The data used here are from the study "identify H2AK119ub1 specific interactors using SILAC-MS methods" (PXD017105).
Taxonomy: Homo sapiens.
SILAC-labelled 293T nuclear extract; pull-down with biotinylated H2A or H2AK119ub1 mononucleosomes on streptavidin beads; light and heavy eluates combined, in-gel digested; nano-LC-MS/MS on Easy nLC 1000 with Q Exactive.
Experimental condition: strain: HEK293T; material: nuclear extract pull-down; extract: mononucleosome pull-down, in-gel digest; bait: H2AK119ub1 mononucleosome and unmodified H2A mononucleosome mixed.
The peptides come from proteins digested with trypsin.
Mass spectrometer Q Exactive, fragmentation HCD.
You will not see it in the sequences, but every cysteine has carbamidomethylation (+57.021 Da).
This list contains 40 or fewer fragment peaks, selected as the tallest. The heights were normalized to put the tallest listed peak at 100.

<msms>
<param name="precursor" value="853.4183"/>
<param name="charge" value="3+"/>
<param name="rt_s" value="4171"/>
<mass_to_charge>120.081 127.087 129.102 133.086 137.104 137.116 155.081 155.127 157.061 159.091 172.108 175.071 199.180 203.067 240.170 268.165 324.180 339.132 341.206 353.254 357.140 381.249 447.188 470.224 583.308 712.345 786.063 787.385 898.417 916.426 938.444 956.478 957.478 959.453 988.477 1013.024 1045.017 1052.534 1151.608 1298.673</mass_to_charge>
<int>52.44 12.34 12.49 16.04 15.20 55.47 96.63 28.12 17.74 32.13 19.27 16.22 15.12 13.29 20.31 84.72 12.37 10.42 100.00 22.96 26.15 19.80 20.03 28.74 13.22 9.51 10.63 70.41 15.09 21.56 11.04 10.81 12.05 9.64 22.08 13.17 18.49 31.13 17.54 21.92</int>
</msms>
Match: SDPGLLTNTM[+15.9949]DVFVK[+8.0142]EPSFDWK[+8.0142] (99%)
PTMs: oxidation on M10, a heavy SILAC label on K15 and a heavy SILAC label on K22
Chemical formula: C103[13C]12H172N22[15N]4O37S
Matched intensity: 83%
Bonds covered: 11 of 21
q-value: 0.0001
Protein: DNA-dependent protein kinase catalytic subunit (PRKDC, P78527)
Position in protein: 3993-4014
Protein's organism: Homo sapiens
Neutral mass: 2557.233 Da
Identified fragments: 155.13 y1, 341.21 y2, 787.39 y6, 916.43 y7, 1052.53 y8, 1151.61 y9, 1298.67 y10, 988.48 y16²⁺, 1045.02 y17²⁺, 786.06 y20³⁺, 203.07 b2, 357.14 b4, 470.22 b5, 583.31 b6, 137.12 y1-H2O, 324.18 y2-NH3, 898.42 y7-H2O, 956.48 y16-CH4SO²⁺, 1013.02 y17-CH4SO²⁺, 339.13 b4-H2O, 175.07 a2, 127.09 internal PG-CO, 155.08 internal PG, 268.17 internal PGL, 381.25 internal PGLL, 447.19 internal PSFD, 120.08 F immonium, 159.09 W immonium